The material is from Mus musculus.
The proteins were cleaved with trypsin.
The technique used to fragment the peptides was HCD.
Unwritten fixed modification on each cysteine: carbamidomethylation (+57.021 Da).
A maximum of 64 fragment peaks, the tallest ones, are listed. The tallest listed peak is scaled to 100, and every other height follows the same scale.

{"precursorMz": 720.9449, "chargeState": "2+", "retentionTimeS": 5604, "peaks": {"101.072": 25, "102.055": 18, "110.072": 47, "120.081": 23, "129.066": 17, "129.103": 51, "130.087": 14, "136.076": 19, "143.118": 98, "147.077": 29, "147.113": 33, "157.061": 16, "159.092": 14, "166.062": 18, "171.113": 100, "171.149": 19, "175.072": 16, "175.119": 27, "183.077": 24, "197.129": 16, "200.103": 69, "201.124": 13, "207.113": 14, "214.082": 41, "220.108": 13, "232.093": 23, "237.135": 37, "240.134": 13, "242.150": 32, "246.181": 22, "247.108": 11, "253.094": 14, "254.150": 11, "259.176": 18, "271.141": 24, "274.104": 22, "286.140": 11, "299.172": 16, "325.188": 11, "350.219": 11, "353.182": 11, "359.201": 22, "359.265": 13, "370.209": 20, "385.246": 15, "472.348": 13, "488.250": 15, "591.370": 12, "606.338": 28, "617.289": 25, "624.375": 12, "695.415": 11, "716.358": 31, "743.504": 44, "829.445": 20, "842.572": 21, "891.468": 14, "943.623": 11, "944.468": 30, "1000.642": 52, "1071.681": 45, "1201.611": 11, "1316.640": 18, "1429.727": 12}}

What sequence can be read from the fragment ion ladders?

Given a precursor m/z of 720.9449 and a charge of 2+, the neutral mass equals 1439.875 Da.

In the y series, reading runs from the C-terminus and begins at water plus a proton (19.018):
y1 147.113: +128.095 = K
y2 246.181: +99.068 = V
y3 359.265: +113.084 = L/I
y4 472.348: +113.083 = L/I
y 743.504: +271.156 = unidentified residues
y 842.572: +99.068 = V
y 943.623: +101.051 = T
y 1000.642: +57.019 = G
y 1071.681: +71.039 = A
MH+ minus the last y ion: 369.20 = unidentified residues

b ions, from the N-terminus, starting at a proton (1.007):
b2 171.113: +170.106 = possibly A + V, or G + L/I
b3 242.150: +71.037 = A
b4 370.209: +128.059 = Q

These steps get as far as [170.106]AQAGTV[271.156]LLVK, leaving the gaps open. Read L as L or I.

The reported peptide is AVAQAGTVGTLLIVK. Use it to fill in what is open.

170.106 Da is AV, whose residues add up to 170.106.
271.156 Da is GTL, whose residues add up to 271.153.
Calculated mass 1439.871 Da; observed 1439.875 Da.

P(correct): 99%
Annotation: 101.072 -> immonium Q; 129.103 -> y1-H2O+; 130.087 -> y1-NH3+; 143.118 -> a2+; 147.113 -> y1+; 171.113 -> b2+; 242.150 -> b3+; 246.181 -> y2+; 271.141 -> int AQA; 299.172 -> int VAQ; 353.182 -> b4-NH3+; 359.265 -> y3+; 370.209 -> b4+; 385.246 -> int GTLL; 472.348 -> y4+; 591.370 -> y12-H2O++; 743.504 -> y7+; 842.572 -> y8+; 943.623 -> y9+; 1000.642 -> y10+; 1071.681 -> y11+